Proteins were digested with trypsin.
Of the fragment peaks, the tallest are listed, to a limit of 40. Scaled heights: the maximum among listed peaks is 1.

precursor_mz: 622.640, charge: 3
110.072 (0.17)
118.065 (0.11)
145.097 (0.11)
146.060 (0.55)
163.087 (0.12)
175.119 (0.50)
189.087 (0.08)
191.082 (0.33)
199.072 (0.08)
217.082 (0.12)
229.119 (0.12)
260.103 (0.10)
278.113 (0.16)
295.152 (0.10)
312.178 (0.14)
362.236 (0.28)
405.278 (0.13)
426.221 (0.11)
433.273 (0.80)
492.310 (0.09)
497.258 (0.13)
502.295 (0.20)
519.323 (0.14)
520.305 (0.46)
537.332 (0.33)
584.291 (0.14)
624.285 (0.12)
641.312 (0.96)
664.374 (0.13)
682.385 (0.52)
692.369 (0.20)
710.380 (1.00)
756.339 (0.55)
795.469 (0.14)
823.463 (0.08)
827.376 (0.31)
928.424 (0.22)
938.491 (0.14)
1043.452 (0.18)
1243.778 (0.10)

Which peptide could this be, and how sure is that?
(+304.21)-GASW(+3.99)IDTADGSANHR (prob. 0.90)

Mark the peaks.
y1 at 175.119; y2 at 312.178; y3 at 426.221; y4 at 497.258; y5 at 584.291; y6 at 641.312; y7 at 756.339; y8 at 827.376; y9 at 928.424; y10 at 1043.452; b1 at 362.236; b2 at 433.273; b3 at 520.305; b4 at 710.380; b5 at 823.463; b6 at 938.491; y2-NH3 at 295.152; y6-NH3 at 624.285; b3-H2O at 502.295; b4-H2O at 692.369; a2 at 405.278; a3 at 492.310; a4 at 682.385; a5 at 795.469; internal-DT-CO at 189.087; internal-DT-H2O at 199.072; internal-DT at 217.082; internal-ID at 229.119; internal-SW(+3.99)-H2O at 260.103; internal-SW(+3.99) at 278.113; H immonium at 110.072

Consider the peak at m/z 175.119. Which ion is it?
Assignment for m/z 175.119: y1, i.e. the last residue (R), charge 1+.

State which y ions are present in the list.
y1, y2, y3, y4, y5, y6, y7, y8, y9 and y10.

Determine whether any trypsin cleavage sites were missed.
No missed sites.